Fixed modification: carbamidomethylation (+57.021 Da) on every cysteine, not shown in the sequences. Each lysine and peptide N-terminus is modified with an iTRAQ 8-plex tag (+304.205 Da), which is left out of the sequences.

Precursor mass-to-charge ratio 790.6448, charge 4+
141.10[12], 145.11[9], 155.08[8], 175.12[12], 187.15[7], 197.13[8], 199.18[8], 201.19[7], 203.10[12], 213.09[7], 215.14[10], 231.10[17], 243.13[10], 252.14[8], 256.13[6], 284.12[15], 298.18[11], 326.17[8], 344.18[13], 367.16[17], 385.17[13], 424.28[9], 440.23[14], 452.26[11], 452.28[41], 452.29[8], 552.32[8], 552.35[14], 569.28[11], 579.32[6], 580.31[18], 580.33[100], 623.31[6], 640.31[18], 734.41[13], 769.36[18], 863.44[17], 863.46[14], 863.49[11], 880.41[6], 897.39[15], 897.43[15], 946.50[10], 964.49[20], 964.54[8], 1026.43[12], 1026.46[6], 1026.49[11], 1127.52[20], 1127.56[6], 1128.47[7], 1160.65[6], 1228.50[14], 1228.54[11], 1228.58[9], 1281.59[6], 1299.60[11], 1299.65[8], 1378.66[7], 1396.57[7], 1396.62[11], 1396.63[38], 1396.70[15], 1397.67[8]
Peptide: FQPGETLTEILETPATTEQEAEHQR (prob. 99%)
Modifications: only the fixed ones | Theoretical neutral mass: 3158.5675 Da | Explained intensity: 64% | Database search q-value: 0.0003 | Taxon: Felis catus | Neutral mass: 3158.550 Da | Order not fixed by the main ion series: P3-G4, L7-T13, H23-Q24
Assigned peaks:
m/z 155.08: int. PG
m/z 175.12: y_1
m/z 187.15: int. TL-CO
m/z 203.10: int. TT
m/z 213.09: int. ET-H2O
m/z 215.14: int. TL
m/z 231.10: int. ET
m/z 243.13: int. EI
m/z 284.12: int. PGE
m/z 326.17: int. ETL-H2O
m/z 344.18: int. ETL
m/z 385.17: int. PGET
m/z 424.28: a_1
m/z 440.23: y_3
m/z 452.28: b_1
m/z 552.35: a_2
m/z 569.28: y_4
m/z 580.33: b_2
m/z 640.31: y_5
m/z 734.41: b_4
m/z 769.36: y_6
m/z 863.46: b_5
m/z 897.43: y_7
m/z 946.50: b_6-H2O
m/z 964.49: b_6
m/z 1026.46: y_8
m/z 1127.52: y_9
m/z 1160.65: b_8-H2O
m/z 1228.54: y_10
m/z 1281.59: y_11-H2O
m/z 1299.60: y_11
m/z 1378.66: y_12-H2O
m/z 1396.63: y_12

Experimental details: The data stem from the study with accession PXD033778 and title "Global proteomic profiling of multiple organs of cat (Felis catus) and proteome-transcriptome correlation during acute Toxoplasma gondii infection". Sample from Felis catus. Sample details: time: 7 days post-infection. The digesting enzyme was trypsin. The spectra were recorded on TripleTOF 5600.